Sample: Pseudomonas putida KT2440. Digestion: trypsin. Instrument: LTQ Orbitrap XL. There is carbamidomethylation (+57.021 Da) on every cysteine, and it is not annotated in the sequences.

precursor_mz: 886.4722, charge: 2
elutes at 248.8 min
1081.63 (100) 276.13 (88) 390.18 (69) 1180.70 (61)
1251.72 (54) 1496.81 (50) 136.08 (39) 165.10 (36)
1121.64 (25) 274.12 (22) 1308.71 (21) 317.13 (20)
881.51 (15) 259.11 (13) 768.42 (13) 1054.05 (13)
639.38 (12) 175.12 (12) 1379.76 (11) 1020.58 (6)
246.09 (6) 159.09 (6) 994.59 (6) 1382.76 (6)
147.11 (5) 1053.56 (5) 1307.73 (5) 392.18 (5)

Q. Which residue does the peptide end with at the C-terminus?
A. Lysine, K.

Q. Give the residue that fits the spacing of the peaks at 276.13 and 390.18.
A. The gap amounts to 114.05; the matching residue is asparagine (N) at residue mass 114.04.

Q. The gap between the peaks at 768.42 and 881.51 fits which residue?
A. The spacing comes out at 113.09. That corresponds to leucine or isoleucine (L/I), residue mass 113.08.

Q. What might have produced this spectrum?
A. FQNMAVSLIEHELIK (99%)

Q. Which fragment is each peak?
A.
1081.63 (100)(y9) 276.13 (88)(b2) 390.18 (69)(b3) 1180.70 (61)(y10)
1251.72 (54)(y11) 1496.81 (50)(y13) 136.08 (39)(?) 165.10 (36)(?)
1121.64 (25)(?) 274.12 (22)(?) 1308.71 (21)(?) 317.13 (20)(int. NMA)
881.51 (15)(y7) 259.11 (13)(b2-NH3) 768.42 (13)(y6) 1054.05 (13)(?)
639.38 (12)(y5) 175.12 (12)(?) 1379.76 (11)(?) 1020.58 (6)(?)
246.09 (6)(int. NM) 159.09 (6)(?) 994.59 (6)(y8) 1382.76 (6)(y12)
147.11 (5)(y1) 1053.56 (5)(?) 1307.73 (5)(?) 392.18 (5)(?)

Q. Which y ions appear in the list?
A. y1, y5, y6, y7, y8, y9, y10, y11, y12 and y13.